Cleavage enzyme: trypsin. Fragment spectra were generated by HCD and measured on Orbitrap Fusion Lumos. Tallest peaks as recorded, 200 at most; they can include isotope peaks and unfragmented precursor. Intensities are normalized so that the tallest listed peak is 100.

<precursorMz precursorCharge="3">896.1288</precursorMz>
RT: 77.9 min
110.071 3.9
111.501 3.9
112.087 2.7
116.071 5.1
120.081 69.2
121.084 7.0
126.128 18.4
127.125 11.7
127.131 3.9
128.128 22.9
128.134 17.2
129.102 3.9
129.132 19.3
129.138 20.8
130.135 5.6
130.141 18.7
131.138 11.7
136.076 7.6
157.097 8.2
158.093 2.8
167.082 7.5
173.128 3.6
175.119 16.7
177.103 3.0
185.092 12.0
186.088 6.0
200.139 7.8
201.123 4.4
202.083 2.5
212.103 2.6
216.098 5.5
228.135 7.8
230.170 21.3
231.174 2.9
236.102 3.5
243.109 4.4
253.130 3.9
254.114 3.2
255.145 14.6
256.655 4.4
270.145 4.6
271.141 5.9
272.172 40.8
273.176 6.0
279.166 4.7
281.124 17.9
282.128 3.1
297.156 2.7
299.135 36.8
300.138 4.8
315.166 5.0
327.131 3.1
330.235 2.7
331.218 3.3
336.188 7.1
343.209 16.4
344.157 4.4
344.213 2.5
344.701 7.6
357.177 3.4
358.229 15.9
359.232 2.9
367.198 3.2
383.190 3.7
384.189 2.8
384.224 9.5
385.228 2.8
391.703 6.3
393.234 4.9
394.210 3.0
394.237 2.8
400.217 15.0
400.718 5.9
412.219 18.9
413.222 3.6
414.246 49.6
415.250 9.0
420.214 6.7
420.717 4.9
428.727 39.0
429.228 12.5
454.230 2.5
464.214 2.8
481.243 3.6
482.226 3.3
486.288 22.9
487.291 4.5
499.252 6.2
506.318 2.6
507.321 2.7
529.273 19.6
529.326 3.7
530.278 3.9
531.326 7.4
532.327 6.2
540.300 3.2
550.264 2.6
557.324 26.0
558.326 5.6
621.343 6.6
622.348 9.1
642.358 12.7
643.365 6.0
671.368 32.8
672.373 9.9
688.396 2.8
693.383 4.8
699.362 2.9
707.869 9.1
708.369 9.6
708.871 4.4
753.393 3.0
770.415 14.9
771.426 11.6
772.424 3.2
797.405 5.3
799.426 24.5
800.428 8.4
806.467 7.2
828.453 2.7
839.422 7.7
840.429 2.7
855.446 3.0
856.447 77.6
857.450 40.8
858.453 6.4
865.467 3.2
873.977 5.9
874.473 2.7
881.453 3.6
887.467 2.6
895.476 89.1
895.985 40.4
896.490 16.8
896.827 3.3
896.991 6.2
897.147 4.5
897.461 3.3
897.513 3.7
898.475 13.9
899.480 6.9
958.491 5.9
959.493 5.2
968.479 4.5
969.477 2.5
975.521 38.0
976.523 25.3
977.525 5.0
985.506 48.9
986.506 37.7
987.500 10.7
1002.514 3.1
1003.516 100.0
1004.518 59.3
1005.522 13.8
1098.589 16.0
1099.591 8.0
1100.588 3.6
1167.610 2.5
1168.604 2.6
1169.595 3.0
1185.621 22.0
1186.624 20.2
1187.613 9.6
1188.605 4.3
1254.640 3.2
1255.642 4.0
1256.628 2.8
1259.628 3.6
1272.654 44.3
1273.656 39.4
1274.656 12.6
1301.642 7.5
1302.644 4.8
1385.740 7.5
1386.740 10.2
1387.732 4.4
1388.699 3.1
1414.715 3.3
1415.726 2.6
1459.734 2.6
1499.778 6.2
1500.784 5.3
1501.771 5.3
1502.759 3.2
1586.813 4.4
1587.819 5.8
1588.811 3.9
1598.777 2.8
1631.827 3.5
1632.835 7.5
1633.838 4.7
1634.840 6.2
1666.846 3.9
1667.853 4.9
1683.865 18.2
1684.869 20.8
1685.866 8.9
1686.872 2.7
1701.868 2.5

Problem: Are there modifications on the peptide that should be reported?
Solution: Yes. What should be reported: a TMT 6/10/11-plex tag on the N-terminus.

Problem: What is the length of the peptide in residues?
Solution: The peptide has 23 residues.

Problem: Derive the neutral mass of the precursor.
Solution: Computed: 2685.365 Da. Method: (m/z − 1.00728) × 3.

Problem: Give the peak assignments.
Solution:
- y1, 175.119
- y2, 272.172
- y3, 343.209
- y4, 414.246
- y5, 529.273
- y6, 642.358
- y7, 770.415
- y8, 898.475
- y9, 985.506
- y10, 1098.589
- y11, 1185.621
- y12, 1272.654
- y13, 1385.740
- y14, 1499.778
- y15, 1586.813
- y16, 1683.865
- b1, 358.229
- b2, 486.288
- b3, 557.324
- b4, 671.368
- b5, 799.426
- b6, 856.447
- b7, 1003.516
- b10, 1301.642
- b11, 1414.715
- b14, 1701.868
- y1-NH3, 158.093
- y2-NH3, 255.145
- y7-NH3, 753.393
- y8-NH3, 881.453
- y9-NH3, 968.479
- y11-H2O, 1167.610
- y11-NH3, 1168.604
- y12-H2O, 1254.640
- y16-NH3, 1666.846
- b3-NH3, 540.300
- b6-NH3, 839.422
- b9-H2O, 1169.595
- a1, 330.235
- a3, 529.326
- a4, 643.365
- a5, 771.426
- a6, 828.453
- a7, 975.521
- a10, 1273.656
- a11, 1386.740
- internal PS-CO, 157.097
- internal PS-H2O, 167.082
- internal LS-CO, 173.128
- internal PS, 185.092
- internal AN, 186.088
- internal NL-CO, 200.139
- internal LS, 201.123
- internal SN, 202.083
- internal SQ, 216.098
- internal NL, 228.135
- internal NQ, 243.109
- internal PSN-H2O, 281.124
- internal SNL-H2O, 297.156
- internal PSN, 299.135
- internal SNL, 315.166
- internal SQQ, 344.157
- internal QLD, 357.177
- internal PSNL, 412.219
- internal PSNLS, 499.252
- immonium R-NH3, 112.087
- immonium F, 120.081
- whole tag, 230.170
- reporter ion, 126.128
- reporter ion, 127.125
- reporter ion, 127.131
- reporter ion, 128.128
- reporter ion, 128.134
- reporter ion, 129.132
- reporter ion, 129.138
- reporter ion, 130.135
- reporter ion, 130.141
- reporter ion, 131.138
- immonium F isotope, 121.084
- whole tag isotope, 231.174
- y2 isotope, 273.176
- internal PSN-H2O isotope, 282.128
- internal PSN isotope, 300.138
- y3 isotope, 344.213
- b1 isotope, 359.232
- internal PSNL isotope, 413.222
- y4 isotope, 415.250
- b2 isotope, 487.291
- y5 isotope, 530.278
- b3 isotope, 558.326
- b4 isotope, 672.373
- a5 isotope, 772.424
- b5 isotope, 800.428
- b6-NH3 isotope, 840.429
- b6 isotope, 857.450
- b6 2nd isotope, 858.453
- y8 isotope, 899.480
- y9-NH3 isotope, 969.477
- a7 isotope, 976.523
- a7 2nd isotope, 977.525
- y9 isotope, 986.506
- y9 2nd isotope, 987.500
- b7 isotope, 1004.518
- b7 2nd isotope, 1005.522
- y10 isotope, 1099.591
- y10 2nd isotope, 1100.588
- y11 isotope, 1186.624
- y11 2nd isotope, 1187.613
- y11 3rd isotope, 1188.605
- y12-H2O isotope, 1255.642
- y12-H2O 2nd isotope, 1256.628
- a10 isotope, 1274.656
- b10 isotope, 1302.644
- a11 isotope, 1387.732
- b11 isotope, 1415.726
- y14 isotope, 1500.784
- y14 2nd isotope, 1501.771
- y14 3rd isotope, 1502.759
- y15 isotope, 1587.819
- y15 2nd isotope, 1588.811
- y16-NH3 isotope, 1667.853
- y16 isotope, 1684.869
- y16 2nd isotope, 1685.866
- y16 3rd isotope, 1686.872

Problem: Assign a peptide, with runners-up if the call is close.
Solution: (tmt)-QQANQGFPSNLSSLSQQLDAAPR (confidence 99%)

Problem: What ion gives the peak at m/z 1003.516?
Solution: The ion b7 accounts for m/z 1003.516: the first 7 residues (QQANQGF), charge 1+.

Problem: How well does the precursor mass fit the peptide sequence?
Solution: Theoretical m/z = 896.1297, thus error = -1.0 ppm.

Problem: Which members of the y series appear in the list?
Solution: y1, y2, y3, y4, y5, y6, y7, y8, y9, y10, y11, y12, y13, y14, y15 and y16.

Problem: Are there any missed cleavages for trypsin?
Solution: No missed cleavages.